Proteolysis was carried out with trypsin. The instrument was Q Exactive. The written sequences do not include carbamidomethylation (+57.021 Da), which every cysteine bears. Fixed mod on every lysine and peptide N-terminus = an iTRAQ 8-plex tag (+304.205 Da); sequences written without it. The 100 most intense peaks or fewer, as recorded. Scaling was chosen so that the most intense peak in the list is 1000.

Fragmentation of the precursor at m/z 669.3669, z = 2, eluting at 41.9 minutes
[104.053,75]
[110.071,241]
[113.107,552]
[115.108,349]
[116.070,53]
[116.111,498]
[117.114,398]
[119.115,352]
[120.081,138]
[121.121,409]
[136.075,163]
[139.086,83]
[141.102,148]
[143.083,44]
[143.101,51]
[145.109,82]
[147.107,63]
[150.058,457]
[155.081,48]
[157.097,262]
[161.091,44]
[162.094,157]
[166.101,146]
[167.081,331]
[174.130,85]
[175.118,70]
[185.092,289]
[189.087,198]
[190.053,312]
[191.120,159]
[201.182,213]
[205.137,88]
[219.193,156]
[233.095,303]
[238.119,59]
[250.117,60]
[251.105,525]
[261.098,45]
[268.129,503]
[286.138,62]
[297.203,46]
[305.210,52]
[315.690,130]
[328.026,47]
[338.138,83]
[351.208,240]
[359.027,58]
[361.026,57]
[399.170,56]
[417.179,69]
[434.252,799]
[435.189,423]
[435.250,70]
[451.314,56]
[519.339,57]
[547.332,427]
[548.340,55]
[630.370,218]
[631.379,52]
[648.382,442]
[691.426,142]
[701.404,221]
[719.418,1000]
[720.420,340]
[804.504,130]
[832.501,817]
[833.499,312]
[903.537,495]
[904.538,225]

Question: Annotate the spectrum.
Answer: y1 +M (150.058); y2 +T (251.105); y3 +S (338.138); y4 +P (435.189); b1 +E (434.252); b2 +I (547.332); b3 +T (648.382); b4 +A (719.418); b5 +L (832.501); b6 +A (903.537); y2-H2O (233.095); y4-H2O (417.179); b3-H2O (630.370); b4-H2O (701.404); a2 (519.339); a4 (691.426); a5 (804.504); internal PS-CO (157.097); internal ST-CO (161.091); internal PS-H2O (167.081); internal PS (185.092); internal ST (189.087); internal PST-H2O (268.129); internal PST (286.138); imm. M (104.053); tag ion (305.210); reporter (113.107); reporter (115.108); reporter (116.111); reporter (117.114); reporter (119.115); reporter (121.121); b2 isotope (548.340); b3-H2O isotope (631.379); b4 isotope (720.420); b5 isotope (833.499); b6 isotope (904.538)

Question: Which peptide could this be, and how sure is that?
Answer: EITALAPSTM
Estimated confidence: confident

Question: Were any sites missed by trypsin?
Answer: There are none.

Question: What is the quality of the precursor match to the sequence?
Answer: Theory gives m/z 669.3680; the error is then -1.7 ppm.

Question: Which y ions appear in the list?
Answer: y1, y2, y3 and y4.